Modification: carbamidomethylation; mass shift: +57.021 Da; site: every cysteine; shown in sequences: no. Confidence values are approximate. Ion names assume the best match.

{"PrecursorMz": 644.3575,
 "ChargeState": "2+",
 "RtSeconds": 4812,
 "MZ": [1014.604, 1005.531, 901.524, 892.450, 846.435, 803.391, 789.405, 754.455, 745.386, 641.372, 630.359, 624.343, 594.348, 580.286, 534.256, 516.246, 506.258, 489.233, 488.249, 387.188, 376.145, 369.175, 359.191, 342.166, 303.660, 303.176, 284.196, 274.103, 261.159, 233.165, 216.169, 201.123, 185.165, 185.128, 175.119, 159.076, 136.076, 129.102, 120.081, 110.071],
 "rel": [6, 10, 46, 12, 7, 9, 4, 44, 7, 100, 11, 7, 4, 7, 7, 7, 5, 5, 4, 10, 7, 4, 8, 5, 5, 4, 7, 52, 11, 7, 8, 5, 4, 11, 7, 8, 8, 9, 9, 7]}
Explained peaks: imm F 120.08, b2+ 159.08, y1+ 175.12, int(LF-CO) 233.17, int(LF) 261.16, b3+ 274.10, y3+ 303.18, a4+ 359.19, b4-H2O+ 369.18, b4+ 387.19, a5+ 506.26, b5-H2O+ 516.25, b5+ 534.26, y6-NH3+ 624.34, y6+ 641.37, y7+ 754.46, y8+ 901.52, y9+ 1014.60
Best match: TGDLFLPLQGAR
Est. probability: 0.99
Mods: none
Calculated mass: 1286.6983 Da
Error: +1.7 ppm
Matched intensity: 69%
Bond coverage: 7 of 11
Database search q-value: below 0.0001
Protein match: UDP-N-acetylmuramoyl-tripeptide--D-alanyl-D-alanine ligase (murF, A0AAX1JZE8)
Location: 38-49
Precursor neutral mass: 1286.700 Da
Order taken from the database: T1-G2, P7-Q9, G10-A11
Further peaks fit a co-eluting peptide: DFKPDTVIAVGGGSALDAAK/3 at m/z 644.67, with b4+ 488.25, y9+ 789.41, b7+ 803.39, y10+ 846.44

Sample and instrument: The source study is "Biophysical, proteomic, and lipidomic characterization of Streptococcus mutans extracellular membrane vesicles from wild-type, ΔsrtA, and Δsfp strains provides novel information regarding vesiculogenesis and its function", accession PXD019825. The sample material stems from Streptococcus mutans serotype C. Conditions of this sample: material: cytoplasmic membrane; medium: Terleckyj defined medium; genotype: wild type. The protease here was trypsin. Measurements were performed with Q Exactive HF as the instrument.